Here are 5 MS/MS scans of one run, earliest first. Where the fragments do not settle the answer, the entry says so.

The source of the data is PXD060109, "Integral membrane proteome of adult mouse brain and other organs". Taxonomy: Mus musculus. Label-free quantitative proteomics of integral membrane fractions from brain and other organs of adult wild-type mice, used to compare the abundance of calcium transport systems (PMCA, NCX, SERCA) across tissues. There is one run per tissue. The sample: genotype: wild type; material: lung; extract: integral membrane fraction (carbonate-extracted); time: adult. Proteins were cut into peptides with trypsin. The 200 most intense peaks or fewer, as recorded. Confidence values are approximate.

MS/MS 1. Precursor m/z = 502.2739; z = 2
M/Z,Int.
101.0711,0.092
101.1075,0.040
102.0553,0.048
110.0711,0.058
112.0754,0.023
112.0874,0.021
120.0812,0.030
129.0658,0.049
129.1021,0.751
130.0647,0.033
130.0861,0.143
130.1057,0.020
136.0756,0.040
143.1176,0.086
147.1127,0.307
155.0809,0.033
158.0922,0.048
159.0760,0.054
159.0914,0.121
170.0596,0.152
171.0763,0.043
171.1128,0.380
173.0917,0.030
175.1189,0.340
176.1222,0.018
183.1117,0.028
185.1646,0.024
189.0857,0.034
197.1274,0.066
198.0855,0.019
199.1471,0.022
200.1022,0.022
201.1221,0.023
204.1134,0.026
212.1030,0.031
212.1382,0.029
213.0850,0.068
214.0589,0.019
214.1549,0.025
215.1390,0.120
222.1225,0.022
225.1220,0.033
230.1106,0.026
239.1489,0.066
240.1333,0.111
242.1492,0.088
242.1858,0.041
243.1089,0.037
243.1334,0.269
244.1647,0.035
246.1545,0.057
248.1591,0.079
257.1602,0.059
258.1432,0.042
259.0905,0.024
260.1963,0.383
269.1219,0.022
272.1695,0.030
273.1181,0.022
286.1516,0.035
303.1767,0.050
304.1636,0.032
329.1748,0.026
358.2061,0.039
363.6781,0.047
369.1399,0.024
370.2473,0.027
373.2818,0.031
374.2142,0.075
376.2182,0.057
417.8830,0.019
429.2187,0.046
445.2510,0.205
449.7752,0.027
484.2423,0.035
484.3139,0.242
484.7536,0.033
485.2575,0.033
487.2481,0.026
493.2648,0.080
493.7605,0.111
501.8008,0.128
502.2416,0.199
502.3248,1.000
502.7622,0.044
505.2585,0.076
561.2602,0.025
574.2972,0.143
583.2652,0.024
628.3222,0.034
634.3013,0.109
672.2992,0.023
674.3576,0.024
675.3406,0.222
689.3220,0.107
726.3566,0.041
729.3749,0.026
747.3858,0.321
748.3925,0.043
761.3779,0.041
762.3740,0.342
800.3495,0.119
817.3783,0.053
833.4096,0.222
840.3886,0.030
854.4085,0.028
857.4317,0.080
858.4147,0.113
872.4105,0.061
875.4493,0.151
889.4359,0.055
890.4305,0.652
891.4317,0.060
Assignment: KQIEEQTK [99%]
Modified residues: none
Matched peaks: 129.1021 (y(1)-H2O), 747.3858 (y(6)), 147.1127 (y(1)), 875.4493 (y(7)), 130.0861 (y(1)-NH3), 858.4147 (y(7)-NH3), 240.1333 (b(2)-NH3), 493.7605 (parent-NH3(2+)), 634.3013 (y(5)), 101.0711 (immonium Q), 493.2648 (parent-H2O(2+)), 857.4317 (b(7)), 248.1591 (y(2)), 505.2585 (y(4)), 239.1489 (b(2)-H2O), 257.1602 (b(2)), 376.2182 (y(3)), 102.0553 (immonium E), 429.2187 (b(7)(2+)), 748.3925 (y(6) M+1), 101.1075 (a(1)), 358.2061 (y(3)-H2O), 628.3222 (b(5)), 370.2473 (b(3)), 487.2481 (y(4)-H2O), 729.3749 (y(6)-H2O), 130.1057 (y(1)-H2O M+1)

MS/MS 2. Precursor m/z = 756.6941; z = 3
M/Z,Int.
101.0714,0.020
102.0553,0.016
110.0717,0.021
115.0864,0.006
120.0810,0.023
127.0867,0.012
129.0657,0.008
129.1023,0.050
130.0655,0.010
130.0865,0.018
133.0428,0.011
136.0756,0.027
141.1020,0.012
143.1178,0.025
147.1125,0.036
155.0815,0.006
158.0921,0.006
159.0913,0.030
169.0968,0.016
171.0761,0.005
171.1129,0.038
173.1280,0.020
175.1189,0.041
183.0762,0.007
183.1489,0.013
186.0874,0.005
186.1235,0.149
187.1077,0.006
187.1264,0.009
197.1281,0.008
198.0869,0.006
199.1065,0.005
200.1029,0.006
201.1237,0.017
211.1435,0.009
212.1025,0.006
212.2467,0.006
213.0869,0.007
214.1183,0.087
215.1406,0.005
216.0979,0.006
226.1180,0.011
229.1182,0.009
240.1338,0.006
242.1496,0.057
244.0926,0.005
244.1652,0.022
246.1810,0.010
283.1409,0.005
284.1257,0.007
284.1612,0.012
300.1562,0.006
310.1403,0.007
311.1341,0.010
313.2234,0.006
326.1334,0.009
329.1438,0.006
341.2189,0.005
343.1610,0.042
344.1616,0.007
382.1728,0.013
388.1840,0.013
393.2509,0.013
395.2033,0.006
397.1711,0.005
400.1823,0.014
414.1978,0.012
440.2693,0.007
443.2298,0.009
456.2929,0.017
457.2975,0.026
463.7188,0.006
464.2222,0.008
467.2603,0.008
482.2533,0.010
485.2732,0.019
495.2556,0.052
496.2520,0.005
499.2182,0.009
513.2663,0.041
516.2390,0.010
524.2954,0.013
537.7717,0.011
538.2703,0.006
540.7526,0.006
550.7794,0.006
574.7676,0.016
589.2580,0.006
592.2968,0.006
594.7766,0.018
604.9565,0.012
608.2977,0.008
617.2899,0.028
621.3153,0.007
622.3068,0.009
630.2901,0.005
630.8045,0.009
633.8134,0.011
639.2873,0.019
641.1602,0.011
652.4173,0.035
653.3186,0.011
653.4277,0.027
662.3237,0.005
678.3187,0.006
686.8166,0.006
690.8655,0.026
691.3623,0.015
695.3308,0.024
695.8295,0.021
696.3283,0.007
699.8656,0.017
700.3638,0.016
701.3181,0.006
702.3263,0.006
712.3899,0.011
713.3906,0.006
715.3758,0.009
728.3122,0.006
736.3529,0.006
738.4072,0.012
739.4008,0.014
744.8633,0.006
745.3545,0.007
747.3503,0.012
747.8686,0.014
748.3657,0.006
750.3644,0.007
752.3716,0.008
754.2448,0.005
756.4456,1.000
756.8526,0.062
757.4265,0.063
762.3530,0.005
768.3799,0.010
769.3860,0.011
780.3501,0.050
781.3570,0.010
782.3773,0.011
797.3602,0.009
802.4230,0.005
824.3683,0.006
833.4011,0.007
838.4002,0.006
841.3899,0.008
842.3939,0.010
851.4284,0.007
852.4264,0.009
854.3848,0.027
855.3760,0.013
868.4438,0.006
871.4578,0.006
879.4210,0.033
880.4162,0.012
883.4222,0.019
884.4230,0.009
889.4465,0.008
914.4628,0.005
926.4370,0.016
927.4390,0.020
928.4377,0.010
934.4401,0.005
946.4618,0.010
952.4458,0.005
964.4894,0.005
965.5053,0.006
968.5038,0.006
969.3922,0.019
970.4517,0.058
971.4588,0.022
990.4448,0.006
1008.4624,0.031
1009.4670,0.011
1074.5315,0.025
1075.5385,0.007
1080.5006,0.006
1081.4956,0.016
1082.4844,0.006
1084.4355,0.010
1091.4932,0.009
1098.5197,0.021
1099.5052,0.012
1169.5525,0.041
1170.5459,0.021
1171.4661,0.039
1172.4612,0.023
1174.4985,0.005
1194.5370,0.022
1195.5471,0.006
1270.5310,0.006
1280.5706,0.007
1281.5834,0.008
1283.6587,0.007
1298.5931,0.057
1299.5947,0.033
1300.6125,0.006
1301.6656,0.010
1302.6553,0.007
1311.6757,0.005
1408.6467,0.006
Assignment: KRPDFASSGQWEVYTQSN(-17.03)GK [60%]; or KRPDFASSGQWEVYTQ(-17.03)SNGK [15%]; or something else [25%]
These differ only in where the modification sits.
Matched peaks, taking the likeliest candidate: 186.1235 (y(2)-H2O), 129.1023 (y(1)-H2O), 780.3501 (y(7)), 147.1125 (y(1)), 879.4210 (y(8)), 1008.4624 (y(9)), 159.0913 (immonium W), 617.2899 (y(6)), 136.0756 (immonium Y), 1074.5315 (b(10)), 695.3308 (b(12)(2+)), 120.0810 (immonium F), 1194.5370 (y(10)), 695.8295 (b(12)(2+) M+1), 101.0714 (immonium Q), 130.0865 (y(1)-NH3), 102.0553 (immonium E), 388.1840 (y(4)), 382.1728 (y(7)-NH3(2+)), 537.7717 (b(10)(2+)), 1009.4670 (y(9) M+1), 946.4618 (b(9)), 516.2390 (y(5)), 781.3570 (y(7) M+1), 715.3758 (b(6)), 630.8045 (b(11)(2+)), 622.3068 (b(11)-NH3(2+)), 187.1264 (y(2)-H2O M+1), 499.2182 (y(5)-NH3), 889.4465 (b(8)), 696.3283 (b(12)(2+) M+2), 1075.5385 (b(10) M+1), 284.1257 (y(3)-NH3), 686.8166 (b(12)-NH3(2+)), 538.2703 (b(10)(2+) M+1), 187.1077 (y(2)-NH3), 736.3529 (b(13)-NH3(2+)), 589.2580 (y(10)-NH3(2+)), 1195.5471 (y(10) M+1), 744.8633 (b(13)(2+)), 990.4448 (y(9)-H2O), 802.4230 (b(7)), 762.3530 (y(7)-H2O), 283.1409 (y(3)-H2O)

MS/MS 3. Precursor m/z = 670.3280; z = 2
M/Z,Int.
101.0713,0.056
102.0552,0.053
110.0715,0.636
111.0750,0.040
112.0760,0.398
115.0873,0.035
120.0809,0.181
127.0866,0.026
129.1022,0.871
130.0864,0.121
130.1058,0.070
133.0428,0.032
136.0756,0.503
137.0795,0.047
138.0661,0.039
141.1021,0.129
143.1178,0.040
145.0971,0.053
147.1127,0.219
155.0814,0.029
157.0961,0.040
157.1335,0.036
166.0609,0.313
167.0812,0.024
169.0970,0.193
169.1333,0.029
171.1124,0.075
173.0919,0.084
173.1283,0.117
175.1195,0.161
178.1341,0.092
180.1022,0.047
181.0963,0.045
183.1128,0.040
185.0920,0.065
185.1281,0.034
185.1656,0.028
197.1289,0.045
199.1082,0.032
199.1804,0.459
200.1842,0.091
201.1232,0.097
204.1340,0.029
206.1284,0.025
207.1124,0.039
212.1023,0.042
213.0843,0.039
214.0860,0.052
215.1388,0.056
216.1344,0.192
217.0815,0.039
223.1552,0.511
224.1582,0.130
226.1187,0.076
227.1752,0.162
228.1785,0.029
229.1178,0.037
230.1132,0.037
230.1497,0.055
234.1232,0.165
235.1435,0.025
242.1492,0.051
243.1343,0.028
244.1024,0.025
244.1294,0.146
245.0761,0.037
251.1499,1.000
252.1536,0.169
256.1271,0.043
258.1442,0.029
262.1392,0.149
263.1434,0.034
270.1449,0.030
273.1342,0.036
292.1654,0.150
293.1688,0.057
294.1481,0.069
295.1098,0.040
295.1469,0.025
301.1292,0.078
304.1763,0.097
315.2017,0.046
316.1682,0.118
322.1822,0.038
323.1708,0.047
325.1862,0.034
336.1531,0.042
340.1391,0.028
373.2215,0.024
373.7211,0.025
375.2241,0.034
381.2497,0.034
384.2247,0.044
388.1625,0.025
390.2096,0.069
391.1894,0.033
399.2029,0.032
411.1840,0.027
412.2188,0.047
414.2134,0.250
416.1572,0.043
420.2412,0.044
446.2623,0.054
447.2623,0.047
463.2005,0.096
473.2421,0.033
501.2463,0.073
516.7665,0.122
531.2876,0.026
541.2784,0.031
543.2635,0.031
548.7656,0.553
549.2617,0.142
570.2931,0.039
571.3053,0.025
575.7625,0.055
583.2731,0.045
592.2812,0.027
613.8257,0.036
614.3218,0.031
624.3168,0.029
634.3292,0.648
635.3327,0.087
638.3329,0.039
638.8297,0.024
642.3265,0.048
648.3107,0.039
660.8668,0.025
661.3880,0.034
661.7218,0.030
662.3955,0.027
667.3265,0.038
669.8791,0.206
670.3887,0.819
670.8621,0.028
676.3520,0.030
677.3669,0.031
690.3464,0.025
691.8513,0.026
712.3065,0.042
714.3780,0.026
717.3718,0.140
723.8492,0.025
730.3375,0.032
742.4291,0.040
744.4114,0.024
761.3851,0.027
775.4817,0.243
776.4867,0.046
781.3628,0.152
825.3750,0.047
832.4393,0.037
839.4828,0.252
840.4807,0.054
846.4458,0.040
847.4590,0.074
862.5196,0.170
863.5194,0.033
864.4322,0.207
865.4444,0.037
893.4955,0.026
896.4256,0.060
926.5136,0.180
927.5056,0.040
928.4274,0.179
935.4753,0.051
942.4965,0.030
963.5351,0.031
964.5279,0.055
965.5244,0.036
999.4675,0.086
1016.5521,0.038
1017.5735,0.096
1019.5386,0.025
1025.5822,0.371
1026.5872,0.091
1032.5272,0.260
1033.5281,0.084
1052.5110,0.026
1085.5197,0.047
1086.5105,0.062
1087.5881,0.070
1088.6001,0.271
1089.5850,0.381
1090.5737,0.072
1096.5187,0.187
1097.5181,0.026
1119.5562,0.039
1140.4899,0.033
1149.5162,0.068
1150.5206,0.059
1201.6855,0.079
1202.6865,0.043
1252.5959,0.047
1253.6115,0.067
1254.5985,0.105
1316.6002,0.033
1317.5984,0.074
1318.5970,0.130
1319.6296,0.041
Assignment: K(+27.99)SPAFM(+15.99)PFSAGR [55%]; or KS(+27.99)PAFM(+15.99)PFSAGR [30%]; or something else [15%]
These differ only in where the modification sits.
Matched peaks, taking the likeliest candidate: 129.1022 (a(1)), 634.3292 (y(6)), 548.7656 (y(10)(2+)), 1032.5272 (y(10)-CH4SO), 864.4322 (y(8)-CH4SO), 216.1344 (a(2)), 1096.5187 (y(10)), 120.0809 (immonium F), 928.4274 (y(8)), 175.1195 (y(1)), 781.3628 (y(7)), 244.1294 (b(2)), 717.3718 (y(7)-CH4SO), 516.7665 (y(10)-CH4SO(2+)), 316.1682 (PAF internal), 463.2005 (PAFM(+15.99) internal), 635.3327 (y(6) M+1), 999.4675 (y(9)), 1033.5281 (y(10)-CH4SO M+1), 226.1187 (b(2)-H2O), 130.1058 (a(1) M+1), 390.2096 (y(4)), 935.4753 (y(9)-CH4SO), 642.3265 (b(6)-CH4SO), 323.1708 (b(3)-H2O), 412.2188 (b(4)), 583.2731 (b(11)(2+)), 384.2247 (a(4)), 256.1271 (SPA internal), 1119.5562 (y(11)-CH4SO), 391.1894 (y(7)(2+)), 541.2784 (b(5)-H2O), 592.2812 (y(11)(2+)), 1097.5181 (y(10) M+1)

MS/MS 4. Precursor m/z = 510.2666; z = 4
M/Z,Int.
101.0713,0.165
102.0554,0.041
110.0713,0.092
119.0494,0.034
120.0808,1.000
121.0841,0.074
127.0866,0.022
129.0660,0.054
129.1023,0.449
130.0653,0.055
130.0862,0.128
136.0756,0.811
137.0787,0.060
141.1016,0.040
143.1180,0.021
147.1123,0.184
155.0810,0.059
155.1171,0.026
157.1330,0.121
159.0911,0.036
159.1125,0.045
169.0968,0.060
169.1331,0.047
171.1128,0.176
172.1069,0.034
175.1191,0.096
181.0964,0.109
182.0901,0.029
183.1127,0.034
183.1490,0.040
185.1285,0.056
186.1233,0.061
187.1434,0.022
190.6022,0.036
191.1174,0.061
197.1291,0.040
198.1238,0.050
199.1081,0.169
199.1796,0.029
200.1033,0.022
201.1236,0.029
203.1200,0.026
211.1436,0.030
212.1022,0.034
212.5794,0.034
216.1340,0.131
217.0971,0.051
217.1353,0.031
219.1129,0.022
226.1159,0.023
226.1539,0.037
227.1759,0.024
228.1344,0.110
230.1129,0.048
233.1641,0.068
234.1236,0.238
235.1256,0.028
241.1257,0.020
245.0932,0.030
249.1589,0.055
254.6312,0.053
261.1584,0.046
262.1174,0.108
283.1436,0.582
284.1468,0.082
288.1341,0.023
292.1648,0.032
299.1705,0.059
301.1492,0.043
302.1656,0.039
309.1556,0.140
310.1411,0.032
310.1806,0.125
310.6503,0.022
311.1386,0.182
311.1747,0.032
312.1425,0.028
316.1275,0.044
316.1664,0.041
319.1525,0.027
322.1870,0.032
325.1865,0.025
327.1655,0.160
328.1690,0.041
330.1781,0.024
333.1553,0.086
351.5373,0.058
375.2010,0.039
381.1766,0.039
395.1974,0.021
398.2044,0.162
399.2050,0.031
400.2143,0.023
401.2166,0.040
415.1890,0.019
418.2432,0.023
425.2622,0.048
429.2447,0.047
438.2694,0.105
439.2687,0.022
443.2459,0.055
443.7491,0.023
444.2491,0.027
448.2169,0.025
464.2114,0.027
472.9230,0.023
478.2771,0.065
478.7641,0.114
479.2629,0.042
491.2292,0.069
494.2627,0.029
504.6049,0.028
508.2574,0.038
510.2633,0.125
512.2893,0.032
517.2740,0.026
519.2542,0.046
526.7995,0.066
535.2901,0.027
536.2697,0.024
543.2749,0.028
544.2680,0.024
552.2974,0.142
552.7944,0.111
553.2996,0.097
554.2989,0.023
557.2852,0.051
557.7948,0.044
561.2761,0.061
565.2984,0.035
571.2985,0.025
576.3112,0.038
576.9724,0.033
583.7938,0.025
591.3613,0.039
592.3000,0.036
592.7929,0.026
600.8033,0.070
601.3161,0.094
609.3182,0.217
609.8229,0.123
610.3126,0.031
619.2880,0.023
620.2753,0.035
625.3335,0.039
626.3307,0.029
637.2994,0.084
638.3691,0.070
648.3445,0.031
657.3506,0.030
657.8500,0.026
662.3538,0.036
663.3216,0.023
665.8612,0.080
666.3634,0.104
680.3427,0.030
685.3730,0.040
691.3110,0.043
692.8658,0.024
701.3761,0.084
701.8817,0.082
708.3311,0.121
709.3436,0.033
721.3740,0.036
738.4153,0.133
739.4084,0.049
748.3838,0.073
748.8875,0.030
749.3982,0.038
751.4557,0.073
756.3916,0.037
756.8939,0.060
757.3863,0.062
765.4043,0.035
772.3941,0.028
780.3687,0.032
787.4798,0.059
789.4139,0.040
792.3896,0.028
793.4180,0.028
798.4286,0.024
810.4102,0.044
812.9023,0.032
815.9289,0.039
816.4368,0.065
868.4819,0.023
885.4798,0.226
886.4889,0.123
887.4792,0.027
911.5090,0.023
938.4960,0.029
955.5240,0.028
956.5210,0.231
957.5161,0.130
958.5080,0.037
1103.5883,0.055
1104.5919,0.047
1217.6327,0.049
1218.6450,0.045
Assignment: YFPTQALNFAFK(+57.02)DKYK [40%]; or YFPTQALNFAFKD(+57.02)KYK [25%]; or YFPTQALNFAFKDK(+57.02)YK [5%]; or something else [30%]
These differ only in where the modification sits.
Matched peaks, taking the likeliest candidate: 120.0808 (immonium F), 136.0756 (immonium Y), 283.1436 (a(2)), 129.1023 (y(1)-H2O), 234.1236 (NF-CO internal), 956.5210 (y(7)), 885.4798 (y(6)), 609.3182 (y(9)(2+)), 147.1123 (y(1)), 311.1386 (b(2)), 171.1128 (PT-CO internal), 199.1081 (PT internal), 101.0713 (immonium Q), 398.2044 (PTQA internal), 327.1655 (PTQ internal), 552.2974 (y(8)(2+)), 309.1556 (PTQ-H2O internal), 738.4153 (y(5)), 957.5161 (y(7) M+1), 130.0862 (y(1)-NH3), 510.2633 (parent(4+)), 310.1806 (y(2)), 886.4889 (y(6) M+1), 609.8229 (y(9)(2+) M+1), 708.3311 (b(6)), 157.1330 (AL-CO internal), 478.7641 (y(7)(2+)), 552.7944 (y(8)(2+) M+1), 228.1344 (LN internal), 181.0964 (PT-H2O internal), 262.1174 (NF internal), 438.2694 (y(3)), 666.3634 (y(10)(2+) M+1), 553.2996 (y(8)(2+) M+2), 333.1553 (NFA internal), 637.2994 (b(5)), 701.3761 (y(11)(2+)), 701.8817 (y(11)(2+) M+1), 284.1468 (a(2) M+1), 665.8612 (y(10)(2+)), 121.0841 (immonium F M+1), 600.8033 (y(9)-NH3(2+)), 491.2292 (b(4)-H2O), 816.4368 (y(13)(2+) M+1), 191.1174 (FA-CO internal), 756.8939 (y(12)-NH3(2+)), 137.0787 (immonium Y M+1), 299.1705 (ALN internal), 185.1285 (AL internal), 1103.5883 (y(8)), 443.2459 (y(6)(2+)), 1217.6327 (y(9)), 230.1129 (TQ internal), 1104.5919 (y(8) M+1), 429.2447 (K(+57.02)DK internal), 519.2542 (AFK(+57.02)D internal), 1218.6450 (y(9) M+1), 691.3110 (b(6)-NH3), 301.1492 (K(+57.02)D internal), 479.2629 (y(7)(2+) M+1), 328.1690 (PTQ internal M+1), 625.3335 (PTQALN internal), 815.9289 (y(13)(2+)), 375.2010 (LNF internal), 576.3112 (FK(+57.02)DK internal), 765.4043 (y(12)(2+)), 620.2753 (b(5)-NH3), 212.1022 (TQ-H2O internal), 172.1069 (QA-CO internal), 292.1648 (y(2)-H2O), 399.2050 (PTQA internal M+1), 657.3506 (y(10)-NH3(2+)), 680.3427 (a(6)), 312.1425 (b(2) M+1), 792.3896 (b(13)-NH3(2+)), 235.1256 (NF-CO internal M+1), 535.2901 (y(4)-H2O), 657.8500 (y(10)-NH3(2+) M+1), 448.2169 (FK(+57.02)D internal), 692.8658 (y(11)-NH3(2+)), 536.2697 (y(4)-NH3), 619.2880 (b(5)-H2O), 443.7491 (y(6)(2+) M+1), 439.2687 (y(3) M+1), 200.1033 (QA internal), 219.1129 (FA internal)

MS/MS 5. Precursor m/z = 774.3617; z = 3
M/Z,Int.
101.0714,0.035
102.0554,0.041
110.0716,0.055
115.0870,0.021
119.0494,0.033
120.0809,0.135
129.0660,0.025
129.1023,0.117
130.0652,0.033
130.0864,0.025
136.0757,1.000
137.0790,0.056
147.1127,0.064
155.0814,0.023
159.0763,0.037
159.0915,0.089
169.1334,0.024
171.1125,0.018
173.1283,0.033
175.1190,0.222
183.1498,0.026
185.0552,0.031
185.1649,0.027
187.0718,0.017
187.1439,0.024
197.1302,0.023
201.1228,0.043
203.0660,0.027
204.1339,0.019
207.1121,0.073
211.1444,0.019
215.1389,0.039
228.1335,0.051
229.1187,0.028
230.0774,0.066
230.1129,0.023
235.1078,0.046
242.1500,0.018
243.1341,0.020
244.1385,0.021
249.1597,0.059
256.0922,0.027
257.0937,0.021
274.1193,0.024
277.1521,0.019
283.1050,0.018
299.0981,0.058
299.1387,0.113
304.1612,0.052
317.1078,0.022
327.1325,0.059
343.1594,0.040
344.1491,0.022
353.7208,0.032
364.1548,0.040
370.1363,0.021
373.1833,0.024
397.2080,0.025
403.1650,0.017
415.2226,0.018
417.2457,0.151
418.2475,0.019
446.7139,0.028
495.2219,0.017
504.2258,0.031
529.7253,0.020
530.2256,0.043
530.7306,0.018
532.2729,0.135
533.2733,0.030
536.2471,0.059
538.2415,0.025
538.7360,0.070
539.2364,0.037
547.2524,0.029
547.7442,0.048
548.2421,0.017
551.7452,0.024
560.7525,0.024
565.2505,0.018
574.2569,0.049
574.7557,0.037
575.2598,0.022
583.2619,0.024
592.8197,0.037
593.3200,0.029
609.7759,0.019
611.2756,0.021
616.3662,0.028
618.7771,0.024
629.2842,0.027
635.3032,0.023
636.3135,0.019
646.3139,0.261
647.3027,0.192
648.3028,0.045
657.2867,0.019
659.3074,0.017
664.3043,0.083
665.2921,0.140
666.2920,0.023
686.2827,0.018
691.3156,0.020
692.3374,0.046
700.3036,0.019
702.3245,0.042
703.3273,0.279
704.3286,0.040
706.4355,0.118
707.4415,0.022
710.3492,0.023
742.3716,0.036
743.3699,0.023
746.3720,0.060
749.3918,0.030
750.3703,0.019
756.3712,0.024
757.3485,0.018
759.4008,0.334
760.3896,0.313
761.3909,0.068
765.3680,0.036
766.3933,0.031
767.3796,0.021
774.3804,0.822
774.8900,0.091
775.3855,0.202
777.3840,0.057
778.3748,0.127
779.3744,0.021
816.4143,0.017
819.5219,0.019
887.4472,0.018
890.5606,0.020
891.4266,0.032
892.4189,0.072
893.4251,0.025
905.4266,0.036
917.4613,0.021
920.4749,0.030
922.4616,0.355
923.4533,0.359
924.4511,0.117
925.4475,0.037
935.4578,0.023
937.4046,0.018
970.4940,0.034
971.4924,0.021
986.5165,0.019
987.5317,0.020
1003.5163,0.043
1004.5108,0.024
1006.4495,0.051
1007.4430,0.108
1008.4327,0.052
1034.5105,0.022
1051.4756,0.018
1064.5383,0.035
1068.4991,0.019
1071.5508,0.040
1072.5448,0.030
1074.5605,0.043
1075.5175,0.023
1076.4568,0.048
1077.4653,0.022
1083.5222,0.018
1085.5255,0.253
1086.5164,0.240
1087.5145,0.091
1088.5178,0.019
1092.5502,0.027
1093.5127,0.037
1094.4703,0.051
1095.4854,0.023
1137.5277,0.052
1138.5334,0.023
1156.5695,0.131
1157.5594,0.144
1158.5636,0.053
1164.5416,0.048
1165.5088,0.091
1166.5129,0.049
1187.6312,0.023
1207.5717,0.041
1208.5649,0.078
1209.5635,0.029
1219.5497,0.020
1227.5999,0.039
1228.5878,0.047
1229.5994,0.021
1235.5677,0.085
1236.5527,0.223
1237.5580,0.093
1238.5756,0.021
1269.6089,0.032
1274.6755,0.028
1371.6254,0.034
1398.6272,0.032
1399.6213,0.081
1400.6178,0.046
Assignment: SREYQ(+0.98)LNDSAAYYLNDLER [75%]; or SREYQLN(+0.98)DSAAYYLNDLER [25%]
These differ only in where the modification sits.
Matched peaks, taking the likeliest candidate: 136.0757 (immonium Y), 922.4616 (y(7)), 759.4008 (y(6)), 646.3139 (y(5)), 1085.5255 (y(8)), 1236.5527 (b(11)), 175.1190 (y(1)), 417.2457 (y(3)), 665.2921 (b(5)), 532.2729 (y(4)), 1156.5695 (y(9)), 778.3748 (b(6)), 299.1387 (YY-CO internal), 1007.4430 (b(8)), 1237.5580 (b(11) M+1), 1165.5088 (b(10)), 1399.6213 (b(12)), 207.1121 (AY-CO internal), 892.4189 (b(7)), 538.7360 (b(9)-H2O(2+)), 230.0774 (ND internal), 327.1325 (YY internal), 536.2471 (b(4)), 299.0981 (NDS-H2O internal), 137.0790 (immonium Y M+1), 304.1612 (y(2)), 1094.4703 (b(9)), 228.1335 (LN internal), 574.2569 (b(10)-H2O(2+)), 1166.5129 (b(10) M+1), 547.7442 (b(9)(2+)), 1076.4568 (b(9)-H2O), 235.1078 (AY internal), 1400.6178 (b(12) M+1), 201.1228 (DL-CO internal), 102.0554 (immonium E), 343.1594 (LND internal), 215.1389 (Q(+0.98)L-CO internal), 1227.5999 (y(10)), 539.2364 (b(9)-H2O(2+) M+1), 159.0763 (SA internal), 574.7557 (b(10)-H2O(2+) M+1), 905.4266 (y(7)-NH3), 742.3716 (y(6)-NH3), 1371.6254 (a(12)), 185.0552 (DS-H2O internal), 504.2258 (b(8)(2+)), 533.2733 (y(4) M+1), 446.7139 (b(7)(2+)), 229.1187 (DL internal), 203.0660 (DS internal), 629.2842 (y(5)-NH3), 893.4251 (b(7) M+1), 618.7771 (b(11)(2+)), 373.1833 (b(3)), 583.2619 (b(10)(2+)), 230.1129 (SAA internal), 666.2920 (b(5) M+1), 743.3699 (y(6)-NH3 M+1), 1077.4653 (b(9)-H2O M+1), 575.2598 (b(10)-H2O(2+) M+2), 317.1078 (NDS internal), 779.3744 (b(6) M+1), 244.1385 (b(2)), 243.1341 (Q(+0.98)L internal), 1068.4991 (y(8)-NH3), 418.2475 (y(3) M+1), 700.3036 (b(12)(2+)), 609.7759 (b(11)-H2O(2+)), 548.2421 (b(9)(2+) M+1), 495.2219 (b(8)-H2O(2+))